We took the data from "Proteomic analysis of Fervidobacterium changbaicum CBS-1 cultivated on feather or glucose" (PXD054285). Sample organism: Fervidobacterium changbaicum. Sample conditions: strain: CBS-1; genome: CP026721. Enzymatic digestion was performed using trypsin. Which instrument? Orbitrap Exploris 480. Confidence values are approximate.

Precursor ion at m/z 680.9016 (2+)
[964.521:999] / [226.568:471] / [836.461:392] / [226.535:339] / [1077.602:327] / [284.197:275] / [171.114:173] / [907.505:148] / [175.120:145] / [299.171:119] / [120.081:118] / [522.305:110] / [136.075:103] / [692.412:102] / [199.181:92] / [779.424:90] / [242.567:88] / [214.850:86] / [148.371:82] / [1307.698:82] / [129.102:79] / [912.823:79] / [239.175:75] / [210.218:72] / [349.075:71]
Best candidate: IGIIGAGSAVFSIR, confident
Modified residues: none
Formula: C62H105N17O17
Error: +0.9 ppm
Backbone bonds with an ion: 8 of 13
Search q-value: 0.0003
Observed mass: 1359.789 Da
Residues whose order the peaks leave open: I1-G2, G7-S8, A9-V10, F11-I13
Annotated peaks:
  120.081 imm. F
  171.114 b2
  175.120 y1
  284.197 b3
  299.171 int(IGAG)
  522.305 y4
  692.412 y6
  836.461 y8
  907.505 y9
  964.521 y10
  1077.602 y11